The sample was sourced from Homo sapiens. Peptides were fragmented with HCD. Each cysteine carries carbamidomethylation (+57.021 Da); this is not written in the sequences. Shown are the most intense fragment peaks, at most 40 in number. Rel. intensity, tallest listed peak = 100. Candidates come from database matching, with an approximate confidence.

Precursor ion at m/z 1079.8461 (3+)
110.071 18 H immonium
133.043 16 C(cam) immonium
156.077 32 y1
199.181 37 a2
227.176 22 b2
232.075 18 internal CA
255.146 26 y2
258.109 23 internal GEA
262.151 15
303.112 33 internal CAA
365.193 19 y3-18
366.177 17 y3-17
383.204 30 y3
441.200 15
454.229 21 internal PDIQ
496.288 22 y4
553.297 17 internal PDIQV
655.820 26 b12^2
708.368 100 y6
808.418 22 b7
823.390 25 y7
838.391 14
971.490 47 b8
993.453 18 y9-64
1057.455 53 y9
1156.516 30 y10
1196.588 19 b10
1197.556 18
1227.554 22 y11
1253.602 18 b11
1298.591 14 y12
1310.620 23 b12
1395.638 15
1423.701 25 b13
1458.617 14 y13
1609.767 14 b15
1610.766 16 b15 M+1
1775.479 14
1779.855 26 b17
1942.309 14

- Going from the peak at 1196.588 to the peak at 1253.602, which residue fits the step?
  Peak-to-peak difference 57.014; matches glycine (G), residue mass 57.021.

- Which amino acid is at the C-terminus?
  Histidine, i.e. H.

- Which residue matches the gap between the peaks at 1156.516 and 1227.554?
  Here the gap is 71.038, a match for alanine (A) with its residue mass of 71.037.

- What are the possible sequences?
  IITVEDHYPQGGIGEAVCAAVSM(+15.99)DPDIQVH
Confidence: 0.99
Not ruled out: none in contention

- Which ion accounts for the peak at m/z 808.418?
  Assignment for m/z 808.418: b7, i.e. the first 7 residues (IITVEDH), charge 1+.

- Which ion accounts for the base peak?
  At m/z 708.368 the ion is y6, which denotes the last 6 residues (PDIQVH), charge 1+.